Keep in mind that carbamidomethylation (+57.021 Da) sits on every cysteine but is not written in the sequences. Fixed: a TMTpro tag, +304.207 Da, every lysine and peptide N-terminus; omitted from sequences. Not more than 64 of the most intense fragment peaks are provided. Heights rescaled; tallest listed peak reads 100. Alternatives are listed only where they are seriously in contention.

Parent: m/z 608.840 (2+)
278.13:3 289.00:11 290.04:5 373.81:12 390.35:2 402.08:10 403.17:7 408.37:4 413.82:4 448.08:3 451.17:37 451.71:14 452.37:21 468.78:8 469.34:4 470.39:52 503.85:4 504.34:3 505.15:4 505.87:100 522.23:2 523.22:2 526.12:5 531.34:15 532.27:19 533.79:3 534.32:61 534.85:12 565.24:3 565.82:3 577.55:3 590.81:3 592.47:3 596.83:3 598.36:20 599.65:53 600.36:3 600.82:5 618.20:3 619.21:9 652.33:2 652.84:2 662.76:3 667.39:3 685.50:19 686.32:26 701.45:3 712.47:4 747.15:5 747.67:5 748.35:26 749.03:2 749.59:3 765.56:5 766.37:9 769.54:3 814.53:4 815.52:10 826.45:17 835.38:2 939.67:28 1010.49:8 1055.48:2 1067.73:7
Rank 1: FLFGGLAGM
How sure: 0.99
Chemical formula: C52[13C]7H90N10[15N]2O13S | Calculated mass: 1215.6647 Da | Intensity explained: 19% | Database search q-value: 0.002 | Taxon: Mus musculus | Neutral mass: 1215.665 Da
Marked peaks:
278.13 → y3
652.33 → y7
765.56 → y8
452.37 → b1
712.47 → b3
769.54 → b4
826.45 → b5
939.67 → b6
1067.73 → b8
599.65 → prec-18^2

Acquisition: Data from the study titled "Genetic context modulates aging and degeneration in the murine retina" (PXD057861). Organism: Mus musculus. The sample: material: retina; mixed conditions: nine mouse strains at 4, 12 and 18 months, both sexes, plus pooled carrier channel. Cleaved with trypsin. Run on Orbitrap Eclipse, fragmented with CID. MS2 resolution: low (0.5 m/z tolerance).